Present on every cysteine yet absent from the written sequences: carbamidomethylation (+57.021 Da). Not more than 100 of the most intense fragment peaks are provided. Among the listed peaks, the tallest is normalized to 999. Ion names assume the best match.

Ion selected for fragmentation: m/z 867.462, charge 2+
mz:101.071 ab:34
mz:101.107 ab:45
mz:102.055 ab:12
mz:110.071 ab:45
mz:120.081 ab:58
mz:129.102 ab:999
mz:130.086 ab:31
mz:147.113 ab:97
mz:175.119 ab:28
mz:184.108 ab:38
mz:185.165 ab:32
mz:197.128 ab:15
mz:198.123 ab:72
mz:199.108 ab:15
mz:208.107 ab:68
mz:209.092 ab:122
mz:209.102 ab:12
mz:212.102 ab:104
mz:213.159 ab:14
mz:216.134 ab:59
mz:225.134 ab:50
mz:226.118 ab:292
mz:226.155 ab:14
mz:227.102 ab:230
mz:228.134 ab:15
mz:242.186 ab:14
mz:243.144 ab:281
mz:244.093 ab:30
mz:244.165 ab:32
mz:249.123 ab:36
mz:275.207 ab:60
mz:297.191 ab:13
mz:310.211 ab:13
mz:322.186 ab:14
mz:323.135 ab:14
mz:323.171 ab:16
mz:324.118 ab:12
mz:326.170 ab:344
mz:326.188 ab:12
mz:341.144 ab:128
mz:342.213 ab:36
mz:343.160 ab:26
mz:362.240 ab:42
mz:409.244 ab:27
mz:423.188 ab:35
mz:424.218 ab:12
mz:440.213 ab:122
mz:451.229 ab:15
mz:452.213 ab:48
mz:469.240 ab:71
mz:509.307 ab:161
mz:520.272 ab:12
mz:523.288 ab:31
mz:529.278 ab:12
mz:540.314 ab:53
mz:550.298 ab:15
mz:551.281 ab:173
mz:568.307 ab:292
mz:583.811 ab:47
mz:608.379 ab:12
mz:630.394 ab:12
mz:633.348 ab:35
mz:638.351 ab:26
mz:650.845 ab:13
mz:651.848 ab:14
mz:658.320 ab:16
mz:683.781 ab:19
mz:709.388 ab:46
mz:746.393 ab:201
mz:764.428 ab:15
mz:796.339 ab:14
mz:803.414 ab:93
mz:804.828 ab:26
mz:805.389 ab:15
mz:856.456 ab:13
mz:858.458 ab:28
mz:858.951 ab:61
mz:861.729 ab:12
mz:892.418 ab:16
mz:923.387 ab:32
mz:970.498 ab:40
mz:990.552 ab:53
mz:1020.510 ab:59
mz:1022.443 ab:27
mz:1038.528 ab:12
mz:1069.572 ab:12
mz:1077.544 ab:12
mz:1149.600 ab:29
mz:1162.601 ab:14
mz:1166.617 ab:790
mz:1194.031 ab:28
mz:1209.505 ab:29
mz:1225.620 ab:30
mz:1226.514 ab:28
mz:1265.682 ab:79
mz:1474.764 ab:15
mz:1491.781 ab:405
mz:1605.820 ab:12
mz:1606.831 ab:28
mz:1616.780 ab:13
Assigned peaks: a_1 at 101.107 | E immonium at 102.055 | F immonium at 120.081 | y_1-H2O at 129.102 | y_1-NH3 at 130.086 | y_1 at 147.113 | int NP-CO at 184.108 | int VP at 197.128 | int SK-H2O at 198.123 | int PE-CO at 199.108 | int PE-H2O at 209.092 | int NP at 212.102 | int SK at 216.134 | b_2-H2O at 225.134 | b_2-NH3 at 226.118 | int PE at 227.102 | b_2 at 243.144 | y_2 at 275.207 | b_3-H2O at 322.186 | int NPE-H2O at 323.135 | b_3-NH3 at 323.171 | int PEV at 326.170 | int NPE at 341.144 | y_3 at 362.240 | int NPEV at 440.213 | b_4-H2O at 451.229 | b_4-NH3 at 452.213 | b_4 at 469.240 | y_4 at 509.307 | int PVNFA at 529.278 | a_5 at 540.314 | b_5-H2O at 550.298 | b_5-NH3 at 551.281 | b_5 at 568.307 | y_10(2+) at 583.811 | y_11(2+) at 633.348 | y_5 at 638.351 | int PVNFAE at 658.320 | y_6 at 709.388 | y_13(2+) at 746.393 | b_7 at 764.428 | y_14(2+) at 803.414 | y_7 at 856.456 | parent-H2O(2+) at 858.458 | parent-NH3(2+) at 858.951 | y_8 at 970.498 | y_9 at 1069.572 | y_10-NH3 at 1149.600 | y_10 at 1166.617 | b_11 at 1225.620 | y_11 at 1265.682 | y_13-NH3 at 1474.764 | y_13 at 1491.781 | y_14 at 1605.820
Candidate: KNPEVPVNFAEFSKK
Estimated confidence: 0.99
Formula: C80H124N20O23; Calculated mass: 1732.9148 Da; Protein: High mobility group protein B3 (HMGB3, O15347); Location: 30-44; Protein's organism: Homo sapiens; Neutral mass: 1732.909 Da

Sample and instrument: Sample organism: Homo sapiens. Experimental condition: method: strong cation exchange fractionation; extract: strong cation exchange peptide fraction; fraction: SCX fraction X. Proteins were cut into peptides with trypsin. Peptide fragmentation: HCD.